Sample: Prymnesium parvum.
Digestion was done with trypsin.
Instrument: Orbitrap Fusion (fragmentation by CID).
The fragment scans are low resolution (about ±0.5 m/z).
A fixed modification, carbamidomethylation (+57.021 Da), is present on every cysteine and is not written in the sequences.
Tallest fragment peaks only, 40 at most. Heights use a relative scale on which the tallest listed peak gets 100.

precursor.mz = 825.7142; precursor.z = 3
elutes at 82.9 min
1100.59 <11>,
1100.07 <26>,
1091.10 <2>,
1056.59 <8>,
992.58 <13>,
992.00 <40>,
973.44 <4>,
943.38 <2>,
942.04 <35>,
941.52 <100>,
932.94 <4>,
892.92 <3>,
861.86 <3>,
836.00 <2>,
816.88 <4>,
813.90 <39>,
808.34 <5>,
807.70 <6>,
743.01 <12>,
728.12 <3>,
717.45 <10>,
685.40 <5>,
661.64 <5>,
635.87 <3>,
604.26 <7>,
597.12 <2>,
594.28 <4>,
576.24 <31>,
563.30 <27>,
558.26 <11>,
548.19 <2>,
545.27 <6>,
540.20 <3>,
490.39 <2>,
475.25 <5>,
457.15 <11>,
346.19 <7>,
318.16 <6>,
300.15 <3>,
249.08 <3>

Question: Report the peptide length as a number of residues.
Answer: 22 residues.

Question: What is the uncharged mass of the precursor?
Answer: It comes to 2474.121 Da, via (m/z − 1.00728) × 3.

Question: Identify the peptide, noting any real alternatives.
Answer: EFSETPNWDVTHESVLNANGTK
Certainty: near certain

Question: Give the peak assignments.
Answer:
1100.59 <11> [none],
1100.07 <26> [y20++],
1091.10 <2> [y20-H2O++],
1056.59 <8> [y19++],
992.58 <13> [none],
992.00 <40> [y18++],
973.44 <4> [b8-H2O],
943.38 <2> [none],
942.04 <35> [none],
941.52 <100> [y17++],
932.94 <4> [none],
892.92 <3> [y16++],
861.86 <3> [none],
836.00 <2> [none],
816.88 <4> [none],
813.90 <39> [none],
808.34 <5> [none],
807.70 <6> [none],
743.01 <12> [y14++],
728.12 <3> [none],
717.45 <10> [y7],
685.40 <5> [y13++],
661.64 <5> [none],
635.87 <3> [y12++],
604.26 <7> [y6],
597.12 <2> [none],
594.28 <4> [b5],
576.24 <31> [b5-H2O or y11-H2O++],
563.30 <27> [none],
558.26 <11> [none],
548.19 <2> [none],
545.27 <6> [none],
540.20 <3> [none],
490.39 <2> [y5],
475.25 <5> [b4-H2O],
457.15 <11> [none],
346.19 <7> [none],
318.16 <6> [none],
300.15 <3> [none],
249.08 <3> [a2]

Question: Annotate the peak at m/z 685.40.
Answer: m/z 685.40 corresponds to y13++, i.e. the last 13 residues (VTHESVLNANGTK), charge 2+.